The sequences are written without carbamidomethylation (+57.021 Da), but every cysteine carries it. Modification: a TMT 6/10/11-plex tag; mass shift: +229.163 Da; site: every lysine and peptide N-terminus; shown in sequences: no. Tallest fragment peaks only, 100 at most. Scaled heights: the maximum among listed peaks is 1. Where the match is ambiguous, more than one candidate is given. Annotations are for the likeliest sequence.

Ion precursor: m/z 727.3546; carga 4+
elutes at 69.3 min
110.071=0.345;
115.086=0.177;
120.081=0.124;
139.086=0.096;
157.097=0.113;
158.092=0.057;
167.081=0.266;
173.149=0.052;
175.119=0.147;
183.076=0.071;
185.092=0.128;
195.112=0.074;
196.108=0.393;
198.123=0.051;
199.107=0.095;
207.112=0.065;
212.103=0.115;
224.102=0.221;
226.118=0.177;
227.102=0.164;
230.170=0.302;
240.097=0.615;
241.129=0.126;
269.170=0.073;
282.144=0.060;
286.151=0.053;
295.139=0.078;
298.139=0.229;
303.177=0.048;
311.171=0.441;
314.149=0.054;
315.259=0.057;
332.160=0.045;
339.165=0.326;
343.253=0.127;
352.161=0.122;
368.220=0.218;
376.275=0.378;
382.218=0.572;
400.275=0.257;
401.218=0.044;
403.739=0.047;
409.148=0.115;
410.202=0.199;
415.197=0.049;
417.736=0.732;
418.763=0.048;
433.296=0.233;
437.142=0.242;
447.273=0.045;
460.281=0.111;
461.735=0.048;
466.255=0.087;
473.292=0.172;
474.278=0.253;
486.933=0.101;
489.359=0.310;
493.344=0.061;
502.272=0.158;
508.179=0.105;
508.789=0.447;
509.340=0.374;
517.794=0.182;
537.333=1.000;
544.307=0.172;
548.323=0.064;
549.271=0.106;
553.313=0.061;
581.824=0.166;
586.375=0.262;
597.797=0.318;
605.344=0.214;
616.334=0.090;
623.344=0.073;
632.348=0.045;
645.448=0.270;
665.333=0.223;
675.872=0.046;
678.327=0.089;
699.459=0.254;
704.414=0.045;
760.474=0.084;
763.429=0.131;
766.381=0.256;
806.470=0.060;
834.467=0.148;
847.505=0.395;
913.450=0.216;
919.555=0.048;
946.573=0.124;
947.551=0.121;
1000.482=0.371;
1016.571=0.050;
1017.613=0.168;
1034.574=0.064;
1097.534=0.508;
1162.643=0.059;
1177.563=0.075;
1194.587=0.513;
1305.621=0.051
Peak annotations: 110.071 (imm. H), 120.081 (imm. F), 157.097 (int(PS-CO)), 158.092 (y1-NH3+), 167.081 (int(PS-H2O)), 175.119 (y1+), 185.092 (int(PS)), 195.112 (int(PP)), 198.123 (int(PQ-CO)), 199.107 (int(PE-CO)), 226.118 (int(PQ)), 227.102 (int(PE)), 230.170 (tag ion), 269.170 (b3++), 282.144 (int(PPS)), 286.151 (y2-NH3+), 298.139 (int(PEA)), 303.177 (y2+), 314.149 (int(PSF-H2O)), 315.259 (a1+), 332.160 (int(PSF)), 343.253 (b1+), 382.218 (b5++), 400.275 (b2+), 410.202 (int(QPPS)), 417.736 (b6++), 474.278 (b7++), 502.272 (y4+), 508.789 (b8-H2O++), 509.340 (a3+), 517.794 (b8++), 537.333 (b3+), 544.307 (b9-H2O++), 549.271 (y9++), 553.313 (b9++), 581.824 (b10++), 597.797 (y10++), 623.344 (b11-H2O++), 632.348 (b11++), 665.333 (y5+), 763.429 (b5+), 766.381 (y6+), 806.470 (a6+), 834.467 (b6+), 913.450 (y7+), 919.555 (a7+), 947.551 (b7+), 1000.482 (y8+), 1016.571 (b8-H2O+), 1034.574 (b8+), 1097.534 (y9+), 1162.643 (b10+), 1177.563 (y10-NH3+), 1194.587 (y10+), 1305.621 (y11-NH3+)
Top hit: LGHPEALSAGTGS[Phospho]PQPPSFTYAQQR [fairly high] or LGHPEALSAGT[Phospho]GSPQPPSFTYAQQR [very low]
The fragments leave the site open.
Matched intensity: 59%; Cleavages seen: 19 of 24

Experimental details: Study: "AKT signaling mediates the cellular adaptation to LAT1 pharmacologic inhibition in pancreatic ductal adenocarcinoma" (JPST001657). The material is from Homo sapiens. Enzyme: trypsin. The measurements were made on Q Exactive.